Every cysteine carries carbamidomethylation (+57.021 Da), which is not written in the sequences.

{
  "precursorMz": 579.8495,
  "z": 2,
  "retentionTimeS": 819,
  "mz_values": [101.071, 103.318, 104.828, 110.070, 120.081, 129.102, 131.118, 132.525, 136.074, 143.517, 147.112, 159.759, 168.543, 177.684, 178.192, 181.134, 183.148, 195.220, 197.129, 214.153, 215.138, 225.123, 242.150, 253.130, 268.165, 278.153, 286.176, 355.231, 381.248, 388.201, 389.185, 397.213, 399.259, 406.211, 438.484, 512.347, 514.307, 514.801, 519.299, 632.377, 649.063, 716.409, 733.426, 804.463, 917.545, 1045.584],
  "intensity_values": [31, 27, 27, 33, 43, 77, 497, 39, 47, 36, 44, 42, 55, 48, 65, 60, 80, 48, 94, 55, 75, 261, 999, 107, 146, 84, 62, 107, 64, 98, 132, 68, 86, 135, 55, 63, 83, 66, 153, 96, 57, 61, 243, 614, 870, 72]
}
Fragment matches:
101.071	imm Q
129.102	y1-H2O
147.112	y1
197.129	int(TL-H2O)
214.153	a2
215.138	int(TL)
225.123	b2-NH3
242.150	b2
268.165	int(IAT-H2O)
278.153	y2
286.176	int(IAT)
355.231	b3
388.201	y3-H2O
389.185	y3-NH3
399.259	int(IATL)
406.211	y3
519.299	y4
632.377	y5
733.426	y6
804.463	y7
917.545	y8
Peptide call: LQIATLLQMK, 0.99
Mods: none
Calculated mass: 1157.6842 Da
Precursor error: +0.2 ppm
Share of listed intensity explained: 71%
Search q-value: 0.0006
Observed mass: 1157.684 Da
Order not shown by the fragments: L1-Q2

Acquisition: Digestion: trypsin. Which instrument? Orbitrap Fusion Lumos.